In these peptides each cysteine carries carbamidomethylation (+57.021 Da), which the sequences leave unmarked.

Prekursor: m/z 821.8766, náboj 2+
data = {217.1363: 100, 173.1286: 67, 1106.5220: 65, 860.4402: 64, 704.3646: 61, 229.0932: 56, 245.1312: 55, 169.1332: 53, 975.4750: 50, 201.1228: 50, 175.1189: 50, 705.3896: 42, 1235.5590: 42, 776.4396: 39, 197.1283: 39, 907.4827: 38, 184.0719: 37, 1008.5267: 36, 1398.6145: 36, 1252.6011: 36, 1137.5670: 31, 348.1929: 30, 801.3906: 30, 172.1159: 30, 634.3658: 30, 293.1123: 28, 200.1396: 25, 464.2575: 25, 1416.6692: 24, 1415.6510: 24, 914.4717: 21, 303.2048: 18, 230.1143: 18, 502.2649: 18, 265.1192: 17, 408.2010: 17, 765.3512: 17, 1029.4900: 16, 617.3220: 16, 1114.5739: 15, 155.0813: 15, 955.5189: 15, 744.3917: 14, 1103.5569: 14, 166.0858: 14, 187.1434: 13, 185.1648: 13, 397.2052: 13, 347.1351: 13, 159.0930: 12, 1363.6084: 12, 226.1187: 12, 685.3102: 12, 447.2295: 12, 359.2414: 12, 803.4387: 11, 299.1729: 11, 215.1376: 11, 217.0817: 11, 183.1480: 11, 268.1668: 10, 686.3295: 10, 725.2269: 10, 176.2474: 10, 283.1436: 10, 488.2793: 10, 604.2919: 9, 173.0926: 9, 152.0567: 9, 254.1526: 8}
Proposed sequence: MLYEMDGVSEELAR, probability 99%
Formula: C69H111N17O25S2; Mass error: +0.5 ppm; Matched intensity: 32%; Cleavages seen: 11 of 13; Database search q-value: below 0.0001; Species: Cupriavidus metallidurans
Peaks accounted for:
m/z 175.1189: y1
m/z 359.2414: y3
m/z 488.2793: y4
m/z 617.3220: y5
m/z 704.3646: y6
m/z 803.4387: y7
m/z 860.4402: y8
m/z 975.4750: y9
m/z 1106.5220: y10
m/z 1235.5590: y11
m/z 1398.6145: y12
m/z 245.1312: b2
m/z 408.2010: b3
m/z 217.1363: a2

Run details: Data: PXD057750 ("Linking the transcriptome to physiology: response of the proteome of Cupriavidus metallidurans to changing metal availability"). The sample analysed here came from Cupriavidus metallidurans CH34. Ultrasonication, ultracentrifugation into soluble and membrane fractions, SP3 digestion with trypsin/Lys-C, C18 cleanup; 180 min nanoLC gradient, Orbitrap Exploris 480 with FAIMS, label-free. Sample details: medium: Tris-buffered mineral salt medium with sodium gluconate. Digestion: trypsin. The spectra come from Orbitrap Exploris 480, and fragmentation was by HCD.